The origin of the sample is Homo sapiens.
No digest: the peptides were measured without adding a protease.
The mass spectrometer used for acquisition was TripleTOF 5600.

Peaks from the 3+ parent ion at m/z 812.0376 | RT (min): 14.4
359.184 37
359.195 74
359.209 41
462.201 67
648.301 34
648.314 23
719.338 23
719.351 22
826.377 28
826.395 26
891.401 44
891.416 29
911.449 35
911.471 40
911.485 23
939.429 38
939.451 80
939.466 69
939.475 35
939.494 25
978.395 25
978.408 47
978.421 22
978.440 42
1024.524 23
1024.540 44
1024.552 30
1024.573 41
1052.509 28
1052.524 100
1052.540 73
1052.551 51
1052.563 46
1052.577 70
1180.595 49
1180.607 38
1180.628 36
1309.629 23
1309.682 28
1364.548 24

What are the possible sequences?
1. [Gln->pyro-Glu]-QTESPSRGLIQEM[Oxidation]SGDASVCPDK - confident

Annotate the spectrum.
y3 359.195 | y4 462.201 | y6 648.301 | y7 719.338 | y10 978.421 | b8 826.377 | b9 939.451 | b10 1052.540 | b11 1180.595 | b12 1309.629 | y13-18 1364.548 | b19-17(2+) 978.440 | a10 1024.540

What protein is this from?
Semaphorin-4D (SEMA4D, Q92854), residues 534 to 556.

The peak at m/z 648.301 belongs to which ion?
At m/z 648.301: y6, corresponding to the last 6 residues (SVCPDK), charge 1+.

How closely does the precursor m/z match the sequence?
That is an error of +5.0 ppm, since the calculated m/z is 812.0335.

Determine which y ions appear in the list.
y3, y4, y6, y7 and y10.